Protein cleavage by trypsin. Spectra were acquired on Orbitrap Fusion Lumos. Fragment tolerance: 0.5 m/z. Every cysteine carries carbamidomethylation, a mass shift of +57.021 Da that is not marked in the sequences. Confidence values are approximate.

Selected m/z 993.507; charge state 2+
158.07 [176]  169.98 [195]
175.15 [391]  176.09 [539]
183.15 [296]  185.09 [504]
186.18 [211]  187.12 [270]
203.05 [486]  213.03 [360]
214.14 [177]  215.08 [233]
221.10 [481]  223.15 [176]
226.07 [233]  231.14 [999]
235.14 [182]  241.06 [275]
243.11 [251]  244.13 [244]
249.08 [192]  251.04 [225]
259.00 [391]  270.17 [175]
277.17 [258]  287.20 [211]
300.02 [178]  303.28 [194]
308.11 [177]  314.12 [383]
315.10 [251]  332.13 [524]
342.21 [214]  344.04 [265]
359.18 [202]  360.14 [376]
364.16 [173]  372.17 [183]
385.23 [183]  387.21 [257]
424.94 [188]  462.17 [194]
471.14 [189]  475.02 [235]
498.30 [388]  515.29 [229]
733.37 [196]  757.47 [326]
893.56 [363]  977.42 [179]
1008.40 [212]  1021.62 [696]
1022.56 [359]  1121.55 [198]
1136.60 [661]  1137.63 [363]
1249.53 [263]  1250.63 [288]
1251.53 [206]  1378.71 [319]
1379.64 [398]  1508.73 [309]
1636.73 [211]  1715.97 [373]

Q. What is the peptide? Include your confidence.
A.
1) FTTEEEIDYTIELVRK | high, 99%

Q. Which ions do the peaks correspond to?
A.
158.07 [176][?]  169.98 [195][?]
175.15 [391][?]  176.09 [539][?]
183.15 [296][?]  185.09 [504][?]
186.18 [211][?]  187.12 [270][?]
203.05 [486][?]  213.03 [360][?]
214.14 [177][?]  215.08 [233][?]
221.10 [481][a2]  223.15 [176][?]
226.07 [233][?]  231.14 [999][b2-H2O]
235.14 [182][?]  241.06 [275][?]
243.11 [251][?]  244.13 [244][?]
249.08 [192][b2]  251.04 [225][?]
259.00 [391][?]  270.17 [175][?]
277.17 [258][?]  287.20 [211][?]
300.02 [178][?]  303.28 [194][y2]
308.11 [177][?]  314.12 [383][?]
315.10 [251][?]  332.13 [524][b3-H2O]
342.21 [214][?]  344.04 [265][?]
359.18 [202][?]  360.14 [376][?]
364.16 [173][?]  372.17 [183][?]
385.23 [183][y3-NH3]  387.21 [257][?]
424.94 [188][?]  462.17 [194][?]
471.14 [189][?]  475.02 [235][?]
498.30 [388][?]  515.29 [229][y4]
733.37 [196][?]  757.47 [326][y6]
893.56 [363][?]  977.42 [179][?]
1008.40 [212][?]  1021.62 [696][y8]
1022.56 [359][y8 isotope]  1121.55 [198][?]
1136.60 [661][y9]  1137.63 [363][y9 isotope]
1249.53 [263][y10]  1250.63 [288][?]
1251.53 [206][?]  1378.71 [319][y11]
1379.64 [398][?]  1508.73 [309][?]
1636.73 [211][y13]  1715.97 [373][?]

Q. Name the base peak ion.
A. The m/z 231.14 peak is b2-H2O, meaning the first 2 residues (FT), charge 1+ after loss of water.